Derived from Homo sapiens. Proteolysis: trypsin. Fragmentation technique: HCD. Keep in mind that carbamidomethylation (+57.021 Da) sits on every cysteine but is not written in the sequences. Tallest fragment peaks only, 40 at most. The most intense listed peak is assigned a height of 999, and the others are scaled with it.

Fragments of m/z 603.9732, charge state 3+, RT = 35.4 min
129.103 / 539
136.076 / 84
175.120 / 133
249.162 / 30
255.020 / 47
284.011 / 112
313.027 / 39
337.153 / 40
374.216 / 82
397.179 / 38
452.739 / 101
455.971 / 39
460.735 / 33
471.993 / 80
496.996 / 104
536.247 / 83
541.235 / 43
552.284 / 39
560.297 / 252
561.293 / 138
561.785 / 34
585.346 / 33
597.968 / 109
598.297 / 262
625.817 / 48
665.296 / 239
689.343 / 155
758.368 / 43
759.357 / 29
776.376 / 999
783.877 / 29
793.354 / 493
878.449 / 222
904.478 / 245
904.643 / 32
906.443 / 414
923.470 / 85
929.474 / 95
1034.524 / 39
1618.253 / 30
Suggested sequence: SREYEQLKSEWAQR
Chance of being right: 99%
Precursor error: +9.5 ppm; Organism: Homo sapiens; Neutral mass: 1808.898 Da
Labelled peaks: 776.38 is y6, 793.35 is b6, 906.44 is b7, 598.30 is parent-NH3^3+, 560.30 is y4, 904.48 is y7, 665.30 is b5, 878.45 is a7, 689.34 is y5, 561.29 is b9^2+, 175.12 is y1, 597.97 is parent-H2O^3+, 452.74 is y7^2+, 136.08 is imm. Y, 536.25 is b4, 374.22 is y3, 625.82 is b10^2+, 758.37 is y6-H2O, 552.28 is b9-H2O^2+, 1034.52 is b8, 397.18 is b6^2+, 783.88 is y12^2+, 759.36 is y6-NH3